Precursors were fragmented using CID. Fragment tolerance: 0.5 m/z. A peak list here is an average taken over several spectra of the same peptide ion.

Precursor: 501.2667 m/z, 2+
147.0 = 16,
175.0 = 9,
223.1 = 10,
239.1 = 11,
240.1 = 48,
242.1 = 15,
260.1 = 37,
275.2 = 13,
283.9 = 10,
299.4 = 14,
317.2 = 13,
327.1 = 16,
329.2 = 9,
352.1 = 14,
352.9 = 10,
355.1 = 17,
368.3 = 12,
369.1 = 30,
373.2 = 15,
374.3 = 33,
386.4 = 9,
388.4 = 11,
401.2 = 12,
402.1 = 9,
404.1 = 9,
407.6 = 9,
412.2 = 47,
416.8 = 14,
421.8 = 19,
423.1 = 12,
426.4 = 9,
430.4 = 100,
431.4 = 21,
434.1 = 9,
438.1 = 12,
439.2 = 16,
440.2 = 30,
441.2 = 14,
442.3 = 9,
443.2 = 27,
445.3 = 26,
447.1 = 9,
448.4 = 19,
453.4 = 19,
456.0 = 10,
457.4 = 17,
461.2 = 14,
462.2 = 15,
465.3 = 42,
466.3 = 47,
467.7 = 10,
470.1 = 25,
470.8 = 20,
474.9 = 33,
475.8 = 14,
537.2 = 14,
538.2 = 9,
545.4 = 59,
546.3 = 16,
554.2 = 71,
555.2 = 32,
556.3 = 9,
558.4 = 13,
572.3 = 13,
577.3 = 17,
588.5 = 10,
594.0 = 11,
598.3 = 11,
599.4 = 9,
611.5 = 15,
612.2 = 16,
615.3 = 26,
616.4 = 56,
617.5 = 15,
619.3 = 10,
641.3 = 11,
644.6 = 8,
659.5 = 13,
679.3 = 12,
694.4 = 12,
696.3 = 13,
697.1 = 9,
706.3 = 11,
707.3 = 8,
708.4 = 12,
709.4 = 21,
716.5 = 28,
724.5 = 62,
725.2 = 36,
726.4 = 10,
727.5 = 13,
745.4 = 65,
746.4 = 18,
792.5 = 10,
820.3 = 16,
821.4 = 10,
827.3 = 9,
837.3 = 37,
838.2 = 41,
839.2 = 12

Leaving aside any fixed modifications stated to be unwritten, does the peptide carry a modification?
None.

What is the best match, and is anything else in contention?
QQEADGIIK (very high, 99%)

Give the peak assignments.
b2-H2O+ = 239.1; b2-NH3+ = 240.1; y2+ = 260.1; b3-NH3+ = 369.1; y3+ or y7++ = 373.2; y4+ = 430.4; y4+ isotope = 431.4; b4-H2O+ = 439.2; b4-NH3+ = 440.2; y5+ = 545.4; y5+ isotope = 546.3; b5-H2O+ = 554.2; b5-H2O+ isotope = 555.2; b5+ = 572.3; y6+ = 616.4; y6+ isotope = 617.5; y7+ = 745.4; y7+ isotope = 746.4

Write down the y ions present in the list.
y2, y4, y5, y6 and y7.

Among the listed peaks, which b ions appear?
b5.